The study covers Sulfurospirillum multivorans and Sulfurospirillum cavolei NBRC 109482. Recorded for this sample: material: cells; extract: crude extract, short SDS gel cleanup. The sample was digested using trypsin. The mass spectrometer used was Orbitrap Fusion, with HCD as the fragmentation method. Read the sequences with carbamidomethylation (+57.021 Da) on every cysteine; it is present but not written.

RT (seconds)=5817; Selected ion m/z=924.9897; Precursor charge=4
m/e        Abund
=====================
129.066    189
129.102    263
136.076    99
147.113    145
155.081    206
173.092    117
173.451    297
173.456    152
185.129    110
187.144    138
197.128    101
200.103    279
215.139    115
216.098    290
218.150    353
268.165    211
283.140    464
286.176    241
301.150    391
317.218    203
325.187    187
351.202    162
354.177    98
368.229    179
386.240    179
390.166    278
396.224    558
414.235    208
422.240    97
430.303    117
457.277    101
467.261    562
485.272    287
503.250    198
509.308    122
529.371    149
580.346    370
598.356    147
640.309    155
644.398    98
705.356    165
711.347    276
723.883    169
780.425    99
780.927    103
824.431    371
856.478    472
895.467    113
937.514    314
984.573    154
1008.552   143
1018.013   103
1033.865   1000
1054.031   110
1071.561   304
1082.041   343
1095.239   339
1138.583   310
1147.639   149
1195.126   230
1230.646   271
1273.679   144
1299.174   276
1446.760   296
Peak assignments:
b2	129.066
y1-H2O	129.102
Y immonium	136.076
y1	147.113
AT-H2O internal	155.081
AT internal	173.092
LA internal	185.129
TL-CO internal	187.144
TL-H2O internal	197.128
b3	200.103
TL internal	215.139
y2	218.150
ATL-H2O internal	268.165
b4-H2O	283.140
ATL internal	286.176
b4	301.150
y3	317.218
a5	386.240
PYE internal	390.166
b5-H2O	396.224
b5	414.235
y4	430.303
a6	457.277
b6-H2O	467.261
b6	485.272
LPYE internal	503.250
y5	529.371
b7-H2O	580.346
b7	598.356
PYEIH internal	640.309
y6	644.398
PYEIHA internal	711.347
y14^2	723.883
y15^2	780.425
y15^2 13C	780.927
y8	856.478
y9	984.573
y19^2	1018.013
y29^3	1033.865
y30^3	1071.561
y21^2	1082.041
y31^3	1095.239
y22^2	1138.583
y10	1147.639
y23^2	1195.126
y24^2	1230.646
y25^2	1299.174
y14	1446.760
Proposed sequence: GAATLALPYEIHAIIGATENMIGGNAYKPDDVLVAK
Confidence: 0.99
PTMs: none
Elemental formula: C166H266N42O51S
Theoretical neutral mass: 3695.9233 Da
Intensity explained: 80%
Bonds covered: 23 of 35
Order not shown by the fragments: G1-A2, P8-I11, G16-A17, T18-M21, G23-A26, P29-D30